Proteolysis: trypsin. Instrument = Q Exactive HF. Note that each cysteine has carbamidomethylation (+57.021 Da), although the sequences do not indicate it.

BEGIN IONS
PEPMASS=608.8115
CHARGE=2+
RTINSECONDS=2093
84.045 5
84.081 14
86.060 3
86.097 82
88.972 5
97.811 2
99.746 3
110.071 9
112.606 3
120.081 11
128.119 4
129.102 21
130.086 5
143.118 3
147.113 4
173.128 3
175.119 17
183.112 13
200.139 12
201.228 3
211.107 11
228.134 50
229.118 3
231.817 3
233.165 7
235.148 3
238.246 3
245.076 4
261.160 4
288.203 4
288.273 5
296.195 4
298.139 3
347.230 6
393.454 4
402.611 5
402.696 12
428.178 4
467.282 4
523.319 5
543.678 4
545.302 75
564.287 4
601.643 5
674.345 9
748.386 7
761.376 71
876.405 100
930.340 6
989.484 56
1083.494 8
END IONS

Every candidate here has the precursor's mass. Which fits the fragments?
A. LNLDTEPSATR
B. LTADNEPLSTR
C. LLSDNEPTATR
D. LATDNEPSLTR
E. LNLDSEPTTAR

E, sequence LNLDSEPTTAR.

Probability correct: 99%
Peak annotations:
175.119 y1
545.302 y5
674.345 y6
761.376 y7
876.405 y8
989.484 y9
228.134 b2
211.107 b2-NH3
200.139 a2
229.118 internal-LD
84.045 Imm-E-H2O
86.097 Imm-L/I